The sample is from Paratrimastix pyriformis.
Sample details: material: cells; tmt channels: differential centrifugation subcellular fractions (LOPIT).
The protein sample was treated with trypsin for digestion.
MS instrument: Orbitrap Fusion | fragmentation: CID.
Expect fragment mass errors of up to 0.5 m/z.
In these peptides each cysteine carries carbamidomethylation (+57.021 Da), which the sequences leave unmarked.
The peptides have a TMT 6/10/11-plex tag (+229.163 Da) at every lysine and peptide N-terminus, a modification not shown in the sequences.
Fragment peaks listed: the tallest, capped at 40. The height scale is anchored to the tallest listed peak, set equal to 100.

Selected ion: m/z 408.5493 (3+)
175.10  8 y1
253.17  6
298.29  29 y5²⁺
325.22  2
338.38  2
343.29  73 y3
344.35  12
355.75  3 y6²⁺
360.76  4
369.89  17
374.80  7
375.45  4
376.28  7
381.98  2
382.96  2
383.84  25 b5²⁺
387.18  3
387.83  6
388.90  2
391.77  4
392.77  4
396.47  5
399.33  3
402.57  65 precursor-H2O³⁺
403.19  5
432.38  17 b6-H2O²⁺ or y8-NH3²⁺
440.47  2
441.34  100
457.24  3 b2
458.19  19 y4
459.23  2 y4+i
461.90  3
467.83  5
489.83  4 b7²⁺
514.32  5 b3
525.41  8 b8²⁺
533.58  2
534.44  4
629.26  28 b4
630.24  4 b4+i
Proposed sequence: NIGDHDPAR
Confidence: firm, 99%
Modified residues: only the fixed ones
Formula: C48[13C]4H83N16[15N]O17
Theoretical neutral mass: 1222.6257 Da
Error: +0.3 ppm
Cleavages seen: 7 of 8
Organism: Paratrimastix pyriformis
Order taken from the database: N1-I2